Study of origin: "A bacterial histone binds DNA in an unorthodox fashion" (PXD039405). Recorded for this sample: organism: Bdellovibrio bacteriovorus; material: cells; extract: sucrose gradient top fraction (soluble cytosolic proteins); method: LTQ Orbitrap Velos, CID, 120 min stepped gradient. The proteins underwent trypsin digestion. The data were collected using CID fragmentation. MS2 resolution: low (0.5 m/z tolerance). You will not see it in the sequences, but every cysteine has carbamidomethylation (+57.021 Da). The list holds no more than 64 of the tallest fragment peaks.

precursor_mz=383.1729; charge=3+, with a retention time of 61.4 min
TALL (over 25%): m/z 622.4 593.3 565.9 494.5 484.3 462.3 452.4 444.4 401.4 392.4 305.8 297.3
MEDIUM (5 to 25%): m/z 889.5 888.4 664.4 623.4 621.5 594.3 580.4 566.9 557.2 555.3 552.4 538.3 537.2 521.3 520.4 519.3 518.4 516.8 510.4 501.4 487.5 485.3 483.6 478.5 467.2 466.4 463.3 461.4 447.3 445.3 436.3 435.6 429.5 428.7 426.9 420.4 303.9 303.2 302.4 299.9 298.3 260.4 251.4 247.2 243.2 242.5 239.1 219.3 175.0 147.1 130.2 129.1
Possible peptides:
#1 CWHAMDSLK: 99%
PTMs: only the fixed ones
Chemical formula: C49H74N14O14S2
Theoretical neutral mass: 1146.4950 Da
Precursor mass error: +1.6 ppm
Matched intensity: 44%
Cleavages seen: 6 of 8
Protein's organism: Bdellovibrio bacteriovorus
Observed mass: 1146.497 Da
Residues whose order the peaks leave open: W2-H3, D6-S7
Marked peaks:
- y1-H2O, 129.1
- y1, 147.1
- y2, 260.4
- y5(2+), 297.3
- b6-H2O(2+) or y7-H2O(2+), 392.4
- y7(2+) or b6(2+), 401.4
- y4, 462.3
- y4 iso1, 463.3
- b3, 484.3
- b3 iso1, 485.3
- y8(2+), 494.5
- b8(2+), 501.4
- b4, 555.3
- y5, 593.3
- y5 iso1, 594.3
- y6, 664.4
- b7, 888.4
- b7 iso1, 889.5